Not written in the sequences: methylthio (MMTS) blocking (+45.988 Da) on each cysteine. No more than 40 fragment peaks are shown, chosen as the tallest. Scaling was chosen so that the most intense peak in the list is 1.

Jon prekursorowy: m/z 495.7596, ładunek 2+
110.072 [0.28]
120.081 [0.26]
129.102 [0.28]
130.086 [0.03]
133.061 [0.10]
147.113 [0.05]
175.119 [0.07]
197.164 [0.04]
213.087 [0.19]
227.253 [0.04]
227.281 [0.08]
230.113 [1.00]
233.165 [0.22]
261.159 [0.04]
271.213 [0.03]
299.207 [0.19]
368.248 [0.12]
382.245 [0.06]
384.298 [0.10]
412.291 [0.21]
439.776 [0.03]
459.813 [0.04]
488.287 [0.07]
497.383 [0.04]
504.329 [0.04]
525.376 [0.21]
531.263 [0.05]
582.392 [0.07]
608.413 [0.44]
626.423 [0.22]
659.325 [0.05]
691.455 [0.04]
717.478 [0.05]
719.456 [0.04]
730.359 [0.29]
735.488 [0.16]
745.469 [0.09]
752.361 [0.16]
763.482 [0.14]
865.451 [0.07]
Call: FIAQNQNR (fairly confident, 95%)
Modified residues: none; Formula: C42H67N15O13; Share of listed intensity explained: 17%; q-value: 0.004; Protein: Melanoma-associated antigen D4 (MAGED4, Q96JG8); Location: 592-599; Measured neutral mass: 989.505 Da; Residues whose order the peaks leave open: F1-I2, N5-N7
Fragment ions: 175.119 y1, 531.263 y4, 659.325 y5, 730.359 y6, 261.159 b2, 233.165 a2, 120.081 immonium F

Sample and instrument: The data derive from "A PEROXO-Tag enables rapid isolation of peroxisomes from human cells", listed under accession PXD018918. Organism(s): Homo sapiens. Conditions of this sample: strain: HEK293T; material: whole-cell lysate; extract: none (whole-cell digest); pool: Control-PEROXO and HA-PEROXO cells combined, high pH fractionated. The digestion used trypsin. The mass spectrometer was Q Exactive HF-X.